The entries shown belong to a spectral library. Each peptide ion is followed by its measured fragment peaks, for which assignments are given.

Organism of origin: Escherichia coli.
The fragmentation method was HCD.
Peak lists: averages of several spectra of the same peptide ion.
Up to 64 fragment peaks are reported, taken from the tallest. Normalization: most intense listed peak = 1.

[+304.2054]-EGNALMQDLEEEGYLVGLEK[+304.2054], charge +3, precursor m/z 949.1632
101.072; 0.161 (imm Q)
102.056; 0.221 (imm E)
104.054; 0.237 (imm M)
110.073; 0.450
129.104; 0.102
136.077; 0.768 (imm Y)
139.088; 0.198
141.094; 0.141
141.104; 0.184
143.101; 0.284
145.102; 0.315
145.111; 0.140
147.109; 0.233
149.118; 0.186
159.093; 0.146
161.112; 0.117
163.099; 0.113
163.112; 0.155
166.103; 0.198
175.121; 0.177
187.073; 0.125
201.127; 0.168
201.185; 0.847
203.185; 0.250
205.192; 0.251
219.195; 0.807
221.196; 0.187
223.203; 0.219
229.120; 0.180
241.084; 0.232
243.135; 0.162
244.095; 0.266
259.095; 0.853
261.102; 0.212
305.212; 0.338 (tag ion)
316.116; 0.150 (internal EEG)
323.224; 0.391
372.183; 0.103 (internal LEE)
375.138; 0.189 (internal MQD)
418.298; 0.102
434.256; 0.297 (b1)
451.319; 1.000 (y1)
564.406; 0.174
580.364; 0.330 (y2)
582.294; 0.190
605.317; 0.156 (b3)
618.894; 0.130
637.392; 0.108
676.361; 0.398 (b4)
693.455; 0.150 (y3)
746.953; 0.150
750.471; 0.825 (y4)
789.446; 0.669 (b5)
807.502; 0.116
808.531; 0.119
849.542; 0.353 (y5)
905.526; 0.110
920.483; 0.380 (b6)
962.634; 0.151 (y6)
1048.548; 0.269 (b7)
1163.575; 0.487 (b8)
1182.694; 0.103 (y8)
1276.664; 0.225 (b9)
1405.705; 0.235 (b10)
P(correct): 99%

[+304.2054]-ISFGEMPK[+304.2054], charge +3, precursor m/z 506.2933
101.072; 0.044
102.056; 0.307 (imm E)
104.054; 0.852 (imm M)
106.049; 0.044
110.072; 0.140
129.103; 0.075
130.051; 0.071
136.077; 0.118
139.087; 0.116
141.094; 0.094
141.103; 0.113
143.101; 0.193
145.101; 0.249
145.110; 0.105
147.109; 0.175
149.117; 0.116
153.109; 0.113
157.098; 0.052
159.105; 0.042
161.112; 0.055
163.099; 0.101
163.112; 0.103
165.119; 0.099
166.102; 0.219
170.046; 0.092
175.120; 0.043
187.072; 0.196 (internal GE)
201.107; 0.098
201.184; 0.423
203.185; 0.107
205.098; 0.059 (internal FG)
205.191; 0.164
207.113; 0.082 (internal SF-CO)
215.122; 0.083
219.194; 0.422
221.195; 0.110
223.202; 0.134
233.132; 0.069
235.110; 0.053 (internal SF)
259.094; 0.115
261.100; 0.047
274.188; 0.048
274.689; 0.829 (y2++)
284.181; 0.084
304.229; 0.053
305.211; 0.315 (tag ion)
323.223; 0.059
334.141; 0.043 (internal FGE)
376.248; 0.061
390.302; 0.114 (a1)
417.292; 0.052
418.296; 0.641 (b1)
440.280; 0.045
451.318; 0.747 (y1)
487.318; 0.266 (b2-H2O)
547.366; 0.052
548.371; 1.000 (y2)
624.402; 0.066 (a3)
634.388; 0.075 (b3-H2O)
652.400; 0.095 (b3)
679.416; 0.045 (y3)
709.419; 0.322 (b4)
810.468; 0.193 (a5)
838.463; 0.606 (b5)
P(correct): 99%